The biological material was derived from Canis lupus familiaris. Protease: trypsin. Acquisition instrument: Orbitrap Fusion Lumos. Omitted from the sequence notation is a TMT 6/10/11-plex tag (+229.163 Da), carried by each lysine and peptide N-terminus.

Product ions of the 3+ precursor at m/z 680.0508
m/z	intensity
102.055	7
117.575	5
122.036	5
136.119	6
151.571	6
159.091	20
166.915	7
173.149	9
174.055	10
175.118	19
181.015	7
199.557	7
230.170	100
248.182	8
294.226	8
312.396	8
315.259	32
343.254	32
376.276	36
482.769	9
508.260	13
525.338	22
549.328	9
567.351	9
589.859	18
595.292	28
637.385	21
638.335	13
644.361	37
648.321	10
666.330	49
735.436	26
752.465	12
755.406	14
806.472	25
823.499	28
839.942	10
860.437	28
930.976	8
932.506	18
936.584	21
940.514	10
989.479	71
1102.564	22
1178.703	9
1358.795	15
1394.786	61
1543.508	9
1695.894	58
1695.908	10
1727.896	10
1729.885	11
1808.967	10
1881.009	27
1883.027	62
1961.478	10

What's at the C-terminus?
Arginine, R.

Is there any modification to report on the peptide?
The answer is no.

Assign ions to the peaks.
230.170 whole tag | 989.479 b6 | 1394.786 y10 | 1695.894 y12 | 644.361 b3 | 315.259 a1 | 343.254 b1 | 860.437 b5 | 823.499 y5 | 735.436 y4-17 | 806.472 y5-17 | 1102.564 b7 | 525.338 y7^2 | 936.584 y6 | 159.091 imm(W) | 175.118 y1 | 589.859 y8^2 | 755.406 y11^2 | 752.465 y4 | 839.942 y12-17^2 | 1178.703 y8 | 102.055 imm(E)

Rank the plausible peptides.
IWDSEEILAGYKR 99%

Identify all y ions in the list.
y1, y4, y5, y6, y7, y8, y10, y11 and y12.

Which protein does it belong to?
Asparagine--tRNA ligase, cytoplasmic (NARS1, A0A8C0QJQ3), residues 490 to 502 (other genes whose proteins hold it: 1).

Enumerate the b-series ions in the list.
b1, b3, b5, b6 and b7.